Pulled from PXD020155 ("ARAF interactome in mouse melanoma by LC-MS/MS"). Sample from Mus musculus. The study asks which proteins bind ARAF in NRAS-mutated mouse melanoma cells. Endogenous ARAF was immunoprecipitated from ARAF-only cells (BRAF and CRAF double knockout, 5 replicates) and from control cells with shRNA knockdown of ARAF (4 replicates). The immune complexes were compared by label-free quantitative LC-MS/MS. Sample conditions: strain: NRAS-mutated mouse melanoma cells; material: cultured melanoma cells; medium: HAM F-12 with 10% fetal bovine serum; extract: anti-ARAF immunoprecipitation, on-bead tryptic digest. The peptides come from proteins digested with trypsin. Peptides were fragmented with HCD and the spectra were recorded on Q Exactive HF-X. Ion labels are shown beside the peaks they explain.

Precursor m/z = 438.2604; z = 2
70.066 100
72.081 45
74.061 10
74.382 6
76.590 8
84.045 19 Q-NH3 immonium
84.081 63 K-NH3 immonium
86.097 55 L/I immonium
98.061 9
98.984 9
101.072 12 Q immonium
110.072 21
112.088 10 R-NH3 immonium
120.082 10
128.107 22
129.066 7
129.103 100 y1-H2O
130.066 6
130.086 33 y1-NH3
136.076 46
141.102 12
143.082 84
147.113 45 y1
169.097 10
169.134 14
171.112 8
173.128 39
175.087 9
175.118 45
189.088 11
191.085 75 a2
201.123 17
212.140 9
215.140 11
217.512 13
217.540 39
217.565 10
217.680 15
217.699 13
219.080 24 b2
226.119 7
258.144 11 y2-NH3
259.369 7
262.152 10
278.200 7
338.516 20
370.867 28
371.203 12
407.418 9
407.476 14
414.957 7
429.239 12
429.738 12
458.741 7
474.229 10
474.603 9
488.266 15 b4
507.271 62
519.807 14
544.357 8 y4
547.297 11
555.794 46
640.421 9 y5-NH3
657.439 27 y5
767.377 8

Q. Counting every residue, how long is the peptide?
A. 7 residues in total.

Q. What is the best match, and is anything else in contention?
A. SMLRLQK
Match probability: 0.85
Close rivals: another sequence or form (confidence 0.15)

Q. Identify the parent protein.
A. Large ribosomal subunit protein eL19 (Rpl19, P84099), residues 2 to 8.

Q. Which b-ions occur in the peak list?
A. b2 and b4.